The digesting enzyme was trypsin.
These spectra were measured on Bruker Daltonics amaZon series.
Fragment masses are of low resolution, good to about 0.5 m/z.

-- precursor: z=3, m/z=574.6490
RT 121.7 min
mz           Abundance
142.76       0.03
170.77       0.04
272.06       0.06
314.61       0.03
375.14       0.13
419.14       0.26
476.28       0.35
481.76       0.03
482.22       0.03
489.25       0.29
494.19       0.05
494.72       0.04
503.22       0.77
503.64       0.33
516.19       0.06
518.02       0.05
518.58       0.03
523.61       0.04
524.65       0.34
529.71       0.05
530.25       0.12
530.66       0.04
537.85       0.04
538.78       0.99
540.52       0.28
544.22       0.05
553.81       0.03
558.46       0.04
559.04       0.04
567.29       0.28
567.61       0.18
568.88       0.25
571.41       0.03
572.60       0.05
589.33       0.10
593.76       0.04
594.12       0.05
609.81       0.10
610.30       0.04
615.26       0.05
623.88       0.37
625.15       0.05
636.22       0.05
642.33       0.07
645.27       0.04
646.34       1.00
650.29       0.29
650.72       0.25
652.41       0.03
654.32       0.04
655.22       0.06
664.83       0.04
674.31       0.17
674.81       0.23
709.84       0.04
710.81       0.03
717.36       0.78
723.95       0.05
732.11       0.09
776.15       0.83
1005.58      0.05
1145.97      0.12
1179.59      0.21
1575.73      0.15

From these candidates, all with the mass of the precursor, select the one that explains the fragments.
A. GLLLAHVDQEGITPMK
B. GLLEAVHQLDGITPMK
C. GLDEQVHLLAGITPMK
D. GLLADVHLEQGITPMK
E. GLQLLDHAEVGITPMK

C (GLDEQVHLLAGITPMK). Series b and y, matched ions: 12 for A, 13 for B, 18 for C, 12 for D and 12 for E.

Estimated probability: 99%
Identified fragments:
y3+	375.14
y4+	476.28
b9-H2O++	494.19
b9++	503.22
b10-H2O++	529.71
b10++	538.78
y10++	540.52
b11++	567.29
p-H2O+++	568.88
y5+	589.33
b12++	623.88
b6-NH3+	625.15
b6+	642.33
y6+	646.34
y12++	654.32
b13++	674.81
y13-H2O++	709.84
y7+	717.36
y14++	776.15
b9+	1005.58
y11+	1179.59
b15+	1575.73